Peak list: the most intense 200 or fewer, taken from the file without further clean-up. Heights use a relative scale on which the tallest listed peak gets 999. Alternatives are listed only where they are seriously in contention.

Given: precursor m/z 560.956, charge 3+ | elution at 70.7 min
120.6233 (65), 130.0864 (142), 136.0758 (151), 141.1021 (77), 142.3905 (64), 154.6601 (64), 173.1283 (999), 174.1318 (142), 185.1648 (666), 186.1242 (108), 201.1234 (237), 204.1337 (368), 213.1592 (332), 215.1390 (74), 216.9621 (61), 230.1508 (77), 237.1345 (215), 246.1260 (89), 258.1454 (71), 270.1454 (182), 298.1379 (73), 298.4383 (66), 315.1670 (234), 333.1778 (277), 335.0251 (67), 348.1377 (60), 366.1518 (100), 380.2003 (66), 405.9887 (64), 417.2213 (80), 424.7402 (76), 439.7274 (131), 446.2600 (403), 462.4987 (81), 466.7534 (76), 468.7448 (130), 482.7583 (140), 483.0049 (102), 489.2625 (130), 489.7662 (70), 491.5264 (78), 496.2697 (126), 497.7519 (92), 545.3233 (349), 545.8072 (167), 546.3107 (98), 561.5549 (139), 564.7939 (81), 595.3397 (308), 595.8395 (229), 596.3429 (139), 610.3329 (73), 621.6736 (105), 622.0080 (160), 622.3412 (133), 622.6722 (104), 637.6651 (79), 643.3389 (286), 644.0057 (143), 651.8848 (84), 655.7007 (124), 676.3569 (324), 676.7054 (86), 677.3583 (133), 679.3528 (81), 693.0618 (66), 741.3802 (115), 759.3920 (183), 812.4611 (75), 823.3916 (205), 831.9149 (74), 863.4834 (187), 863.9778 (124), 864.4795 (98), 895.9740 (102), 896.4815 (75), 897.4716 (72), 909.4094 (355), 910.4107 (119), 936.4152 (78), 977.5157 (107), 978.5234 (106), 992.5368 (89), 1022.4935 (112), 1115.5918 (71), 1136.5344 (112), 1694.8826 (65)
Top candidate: SLNNHLDDLNVLEK(+57.02)
Assignment confidence: about even
Other candidates: SLNNHLDDLNVLE(+57.02)K, less likely
These differ only in where the modification sits.
Explained peaks (top candidate):
173.1283 → a(2)
446.2600 → y(3)
204.1337 → y(1)
909.4094 → b(8)
545.3233 → y(4)
333.1778 → y(2)
201.1234 → b(2)
315.1670 → b(3)
174.1318 → a(2) iso1
910.4107 → b(8) iso1
1022.4935 → b(9)
1136.5344 → b(10)
186.1242 → y(1)-18
366.1518 → internal NNH
679.3528 → b(6)
298.1379 → b(3)-17
1115.5918 → y(9)

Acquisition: Digestion was done with trypsin. MS instrument: Orbitrap Exploris 480 | fragmentation: HCD.